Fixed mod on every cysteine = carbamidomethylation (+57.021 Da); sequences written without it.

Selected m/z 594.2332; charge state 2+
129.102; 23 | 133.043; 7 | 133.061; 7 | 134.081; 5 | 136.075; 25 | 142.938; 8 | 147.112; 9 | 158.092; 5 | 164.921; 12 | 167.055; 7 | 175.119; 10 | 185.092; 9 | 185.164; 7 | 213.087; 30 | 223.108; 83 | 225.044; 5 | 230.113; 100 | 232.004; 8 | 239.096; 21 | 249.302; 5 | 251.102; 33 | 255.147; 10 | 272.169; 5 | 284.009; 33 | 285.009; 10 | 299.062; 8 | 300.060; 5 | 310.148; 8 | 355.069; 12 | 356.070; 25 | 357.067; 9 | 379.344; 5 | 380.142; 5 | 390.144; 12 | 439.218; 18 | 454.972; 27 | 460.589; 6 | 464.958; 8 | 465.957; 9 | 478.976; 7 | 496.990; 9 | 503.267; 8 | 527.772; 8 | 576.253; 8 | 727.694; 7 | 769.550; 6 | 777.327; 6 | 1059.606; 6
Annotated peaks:
mz,ion
133.043,immonium C(cam)
133.061,y1
136.075,immonium Y
213.087,y2-NH3
223.108,a2
230.113,y2
251.102,b2
380.142,b3
390.144,y3
Likeliest peptide: SYETTTDCPN (confidence 99%)
Modifications: only the fixed ones
Formula: C47H70N12O22S
Calculated monoisotopic mass: 1186.4448 Da
Matched intensity: 43%
Source protein: Gamma-crystallin C (CRYGC, P07315)
Residues: 16-25
Specificity: one end was not made by the enzyme

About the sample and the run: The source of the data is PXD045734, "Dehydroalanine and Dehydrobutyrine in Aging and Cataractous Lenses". The sample analysed here came from Homo sapiens. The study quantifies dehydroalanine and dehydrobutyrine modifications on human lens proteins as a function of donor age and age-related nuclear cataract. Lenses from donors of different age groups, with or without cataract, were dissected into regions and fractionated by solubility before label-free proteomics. The sample: material: lens fiber cells; extract: urea-insoluble fraction; lens region: outer nucleus. The sample was digested using trypsin. Spectra were recorded on Q Exactive using HCD fragmentation.